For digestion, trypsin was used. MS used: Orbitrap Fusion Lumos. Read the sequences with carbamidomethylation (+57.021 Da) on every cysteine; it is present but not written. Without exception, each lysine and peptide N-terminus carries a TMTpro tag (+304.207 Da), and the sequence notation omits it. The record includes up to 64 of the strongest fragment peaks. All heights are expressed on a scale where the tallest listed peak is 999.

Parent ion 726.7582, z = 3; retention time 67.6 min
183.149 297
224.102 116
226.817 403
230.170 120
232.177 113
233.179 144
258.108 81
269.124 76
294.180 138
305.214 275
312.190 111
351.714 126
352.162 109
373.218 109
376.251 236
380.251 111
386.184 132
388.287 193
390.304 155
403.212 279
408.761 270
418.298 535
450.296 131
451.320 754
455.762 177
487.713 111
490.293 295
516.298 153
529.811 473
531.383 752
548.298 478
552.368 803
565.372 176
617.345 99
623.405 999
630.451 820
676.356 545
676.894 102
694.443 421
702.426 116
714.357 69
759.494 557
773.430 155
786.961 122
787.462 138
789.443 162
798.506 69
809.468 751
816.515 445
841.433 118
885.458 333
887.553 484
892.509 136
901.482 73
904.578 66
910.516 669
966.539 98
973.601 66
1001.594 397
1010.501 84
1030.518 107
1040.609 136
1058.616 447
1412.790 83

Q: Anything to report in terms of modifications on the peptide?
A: Yes (deamidation on N12).

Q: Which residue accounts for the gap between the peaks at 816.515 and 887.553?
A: The match is alanine (A): gap 71.038, residue mass 71.037.

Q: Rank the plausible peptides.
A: IIVEGANGPITN(deam)AATK
Match confidence: confident, 99%

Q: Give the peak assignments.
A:
  258.108 int. EGA
  269.124 int. NGP
  294.180 int. PIT-18
  305.214 cleaved tag
  312.190 int. PIT
  390.304 a1
  418.298 b1
  451.320 y1
  455.762 y6(2+)
  531.383 b2
  552.368 y2
  623.405 y3
  630.451 b3
  694.443 y4
  759.494 b4
  798.506 b5-18
  809.468 y5
  816.515 b5
  887.553 b6
  892.509 y6-18
  910.516 y6
  973.601 a7
  1001.594 b7
  1040.609 b8-18
  1058.616 b8

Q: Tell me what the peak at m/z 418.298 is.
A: m/z 418.298 is labelled b1, which refers to the first residue (I), charge 1+.

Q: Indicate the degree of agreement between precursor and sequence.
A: Using the theoretical m/z of 726.7590, one obtains an error of -1.2 ppm.

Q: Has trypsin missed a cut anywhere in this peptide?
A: Zero.

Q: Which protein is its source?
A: Glutamate dehydrogenase (Bd0717, Q6MPX2), residues 318 to 333.